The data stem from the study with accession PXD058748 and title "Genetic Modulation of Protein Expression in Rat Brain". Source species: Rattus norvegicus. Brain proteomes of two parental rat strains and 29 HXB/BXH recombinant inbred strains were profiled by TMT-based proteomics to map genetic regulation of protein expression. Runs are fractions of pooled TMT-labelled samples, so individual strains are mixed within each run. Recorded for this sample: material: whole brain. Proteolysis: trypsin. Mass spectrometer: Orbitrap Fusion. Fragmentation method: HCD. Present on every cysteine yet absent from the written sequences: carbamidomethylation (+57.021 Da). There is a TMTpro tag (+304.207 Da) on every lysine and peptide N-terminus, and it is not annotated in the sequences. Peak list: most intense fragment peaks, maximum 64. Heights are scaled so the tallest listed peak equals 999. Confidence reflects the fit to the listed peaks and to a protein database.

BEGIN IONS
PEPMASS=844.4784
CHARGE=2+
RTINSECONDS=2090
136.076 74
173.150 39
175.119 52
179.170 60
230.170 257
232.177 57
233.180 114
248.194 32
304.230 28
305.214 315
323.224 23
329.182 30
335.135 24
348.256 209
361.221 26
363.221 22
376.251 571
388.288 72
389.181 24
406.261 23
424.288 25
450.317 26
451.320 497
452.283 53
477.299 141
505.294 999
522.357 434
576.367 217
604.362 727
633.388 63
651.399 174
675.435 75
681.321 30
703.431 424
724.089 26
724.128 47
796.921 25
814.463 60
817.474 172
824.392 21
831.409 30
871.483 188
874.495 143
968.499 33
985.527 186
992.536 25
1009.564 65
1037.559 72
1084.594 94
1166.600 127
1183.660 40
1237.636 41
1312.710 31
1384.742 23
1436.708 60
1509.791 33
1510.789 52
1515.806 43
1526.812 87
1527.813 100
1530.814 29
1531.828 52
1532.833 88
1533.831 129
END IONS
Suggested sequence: AEVVNGYEAK
Posterior probability: 0.99
Lower-ranked matches: -
Modifications: only the fixed ones
Theoretical neutral mass: 1686.9438 Da
Mass error: -0.9 ppm
Share of listed intensity explained: 77%
Backbone bonds with an ion: 9 of 9
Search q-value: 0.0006
From protein: Ankyrin repeat domain 13a (Ankrd13a, A0A8I5ZL63)
Ions assigned: 136.076 imm. Y | 305.214 intact tag | 335.135 internal NGY | 348.256 a1 | 376.251 b1 | 451.320 y1 | 477.299 a2 | 505.294 b2 | 522.357 y2 | 576.367 a3 | 604.362 b3 | 633.388 y3-H2O | 651.399 y3 | 675.435 a4 | 703.431 b4 | 814.463 y4 | 817.474 b5 | 871.483 y5 | 874.495 b6 | 968.499 y6-NH3 | 985.527 y6 | 1009.564 a7 | 1037.559 b7 | 1084.594 y7 | 1166.600 b8 | 1183.660 y8 | 1237.636 b9 | 1312.710 y9